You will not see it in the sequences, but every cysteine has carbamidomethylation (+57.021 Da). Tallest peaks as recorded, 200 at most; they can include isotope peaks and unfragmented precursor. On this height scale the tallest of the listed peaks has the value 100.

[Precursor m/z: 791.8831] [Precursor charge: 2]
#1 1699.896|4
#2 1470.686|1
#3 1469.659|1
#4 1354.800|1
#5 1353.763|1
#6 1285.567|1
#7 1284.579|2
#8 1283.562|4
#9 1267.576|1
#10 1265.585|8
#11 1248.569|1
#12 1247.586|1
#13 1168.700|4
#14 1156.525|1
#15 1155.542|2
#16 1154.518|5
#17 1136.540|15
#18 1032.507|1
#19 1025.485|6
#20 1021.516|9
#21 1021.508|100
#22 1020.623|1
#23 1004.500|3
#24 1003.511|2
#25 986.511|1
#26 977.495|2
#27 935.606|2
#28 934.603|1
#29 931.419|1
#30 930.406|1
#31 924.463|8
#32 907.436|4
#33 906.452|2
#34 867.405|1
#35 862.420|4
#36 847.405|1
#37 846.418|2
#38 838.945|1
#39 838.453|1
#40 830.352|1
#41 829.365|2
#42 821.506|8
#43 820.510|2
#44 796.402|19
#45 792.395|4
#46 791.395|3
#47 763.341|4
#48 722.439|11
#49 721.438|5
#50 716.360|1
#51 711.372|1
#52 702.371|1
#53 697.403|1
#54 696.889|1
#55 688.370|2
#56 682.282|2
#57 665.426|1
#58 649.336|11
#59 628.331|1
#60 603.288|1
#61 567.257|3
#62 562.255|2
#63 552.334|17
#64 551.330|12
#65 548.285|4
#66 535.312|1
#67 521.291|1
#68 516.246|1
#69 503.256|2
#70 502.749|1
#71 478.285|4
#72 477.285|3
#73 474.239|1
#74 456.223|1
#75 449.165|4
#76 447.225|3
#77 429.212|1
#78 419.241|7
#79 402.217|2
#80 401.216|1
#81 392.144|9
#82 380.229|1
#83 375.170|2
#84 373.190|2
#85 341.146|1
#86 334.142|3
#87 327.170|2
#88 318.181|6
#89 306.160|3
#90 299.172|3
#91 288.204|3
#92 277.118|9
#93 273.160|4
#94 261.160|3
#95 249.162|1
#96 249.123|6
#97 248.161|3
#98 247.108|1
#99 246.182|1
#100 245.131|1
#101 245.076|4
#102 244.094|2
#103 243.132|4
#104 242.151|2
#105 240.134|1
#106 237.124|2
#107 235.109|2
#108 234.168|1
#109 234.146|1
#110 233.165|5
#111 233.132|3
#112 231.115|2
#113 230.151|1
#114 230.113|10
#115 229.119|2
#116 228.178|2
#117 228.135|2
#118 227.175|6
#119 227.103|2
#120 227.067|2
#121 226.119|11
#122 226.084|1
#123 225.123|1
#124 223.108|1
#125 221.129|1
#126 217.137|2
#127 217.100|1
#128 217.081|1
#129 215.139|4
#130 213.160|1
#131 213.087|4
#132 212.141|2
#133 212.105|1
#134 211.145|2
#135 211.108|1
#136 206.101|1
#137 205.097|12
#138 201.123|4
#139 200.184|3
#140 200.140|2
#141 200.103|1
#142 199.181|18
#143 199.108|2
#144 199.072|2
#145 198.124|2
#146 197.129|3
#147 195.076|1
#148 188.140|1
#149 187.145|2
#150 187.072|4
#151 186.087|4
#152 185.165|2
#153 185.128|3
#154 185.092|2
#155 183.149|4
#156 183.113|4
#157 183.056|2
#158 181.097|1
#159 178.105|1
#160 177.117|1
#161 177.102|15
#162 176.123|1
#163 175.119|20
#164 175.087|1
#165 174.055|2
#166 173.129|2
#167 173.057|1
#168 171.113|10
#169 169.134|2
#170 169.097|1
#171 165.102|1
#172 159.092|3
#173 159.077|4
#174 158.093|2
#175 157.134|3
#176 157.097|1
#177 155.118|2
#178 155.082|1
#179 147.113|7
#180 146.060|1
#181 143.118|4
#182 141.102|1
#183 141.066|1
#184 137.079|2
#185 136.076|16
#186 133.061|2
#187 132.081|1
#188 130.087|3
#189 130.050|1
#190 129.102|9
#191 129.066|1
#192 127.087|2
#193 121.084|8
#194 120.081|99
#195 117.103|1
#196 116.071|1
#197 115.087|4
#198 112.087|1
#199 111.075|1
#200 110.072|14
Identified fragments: 175.119 y1 +R, 306.160 y2 +M, 419.241 y3 +L, 548.285 y4 +E, 649.336 y5 +T, 796.402 y6 +F, 924.463 y7 +Q, 1021.516 y8 +P, 1136.540 y9 +D, 1265.585 y10 +E, 171.113 b2 +LG, 318.181 b3 +F, 447.225 b4 +E, 562.255 b5 +D, 158.093 y1-NH3, 402.217 y3-NH3, 906.452 y7-H2O, 907.436 y7-NH3, 1003.511 y8-H2O, 502.749 y8-NH3++, 1248.569 y10-NH3, 429.212 b4-H2O, 143.118 a2, 334.142 internal-GFE, 341.146 internal-DPQ, 373.190 internal-PQF, 392.144 internal-FED, 449.165 internal-GFED, 474.239 internal-PQFT, 716.360 internal-PQFTEL, 112.087 immonium R-NH3, 120.081 immonium F, 121.084 immonium F iso1, 176.123 y1 iso1
Peptide matches:
1. LGFEDPQFTELMR (99%)
PTMs: none
Molecular formula: C71H107N17O22S
Calculated mass: 1581.7497 Da
Error: +1.2 ppm
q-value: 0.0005
Organism: Spodoptera frugiperda
Precursor neutral mass: 1581.752 Da
Residues whose order the peaks leave open: L1-G2

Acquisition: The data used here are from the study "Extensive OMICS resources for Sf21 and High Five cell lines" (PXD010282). Organisms in this study: Spodoptera frugiperda and Trichoplusia ni. Recorded for this sample: strain: Sf21; material: cells; extract: tryptic peptides, high pH reversed-phase prefractionated; method: MaxQuant Andromeda peak list, HCD FTMS. The proteins were cleaved with trypsin. Processing: isotope clusters collapsed and converted to charge 1; other peaks left as measured.